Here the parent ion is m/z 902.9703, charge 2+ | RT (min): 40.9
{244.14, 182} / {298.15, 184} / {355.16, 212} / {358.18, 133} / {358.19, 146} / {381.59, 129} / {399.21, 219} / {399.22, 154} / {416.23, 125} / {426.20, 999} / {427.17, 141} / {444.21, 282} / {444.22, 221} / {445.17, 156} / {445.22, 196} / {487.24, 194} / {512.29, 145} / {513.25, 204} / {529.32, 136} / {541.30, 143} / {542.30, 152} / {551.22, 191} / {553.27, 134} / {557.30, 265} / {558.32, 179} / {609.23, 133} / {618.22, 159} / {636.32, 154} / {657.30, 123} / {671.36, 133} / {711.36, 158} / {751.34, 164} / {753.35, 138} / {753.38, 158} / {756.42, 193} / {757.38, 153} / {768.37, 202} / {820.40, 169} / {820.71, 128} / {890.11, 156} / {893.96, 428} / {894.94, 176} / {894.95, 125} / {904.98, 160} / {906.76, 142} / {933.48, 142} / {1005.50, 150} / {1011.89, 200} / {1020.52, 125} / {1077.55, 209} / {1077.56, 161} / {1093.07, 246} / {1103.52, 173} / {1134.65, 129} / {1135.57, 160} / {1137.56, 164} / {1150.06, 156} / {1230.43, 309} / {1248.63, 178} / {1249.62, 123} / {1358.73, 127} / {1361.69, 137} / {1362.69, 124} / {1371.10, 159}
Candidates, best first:
* TGATILNGGSIDYLANPK (99%)
Formula: C79H129N21O27
Calculated mass: 1803.9367 Da
Matched intensity: 41%
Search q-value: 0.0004
Ion assignments:
244.14  y2
358.19  y3
416.23  a5
426.20  b5-18
427.17  b5-18 M+1
444.21  b5
529.32  a6
542.30  y5
557.30  b6
671.36  b7
711.36  b8-17
768.37  b9-17
820.40  y7
893.96  p-18(2+)
933.48  y8
1020.52  y9
1077.55  y10
1134.65  y11
1248.63  y12
1249.62  y12 M+1
1358.73  b14-18
1361.69  y13
1362.69  y13 M+1

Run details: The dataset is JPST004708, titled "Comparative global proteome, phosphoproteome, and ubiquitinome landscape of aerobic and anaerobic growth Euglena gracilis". Species sampled: Euglena gracilis. Sample conditions: strain: NIES-48; material: cells; treatment: aerobic; medium: nitrogen-free modified Cramer-Myers medium pH 3.5; extract: K-epsilon-GG ubiquitin remnant peptide enrichment; method: timsTOF HT, 60 min gradient, DDA. Proteins were cut into peptides with trypsin. Low-resolution MS/MS; allow 0.5 m/z on fragment masses.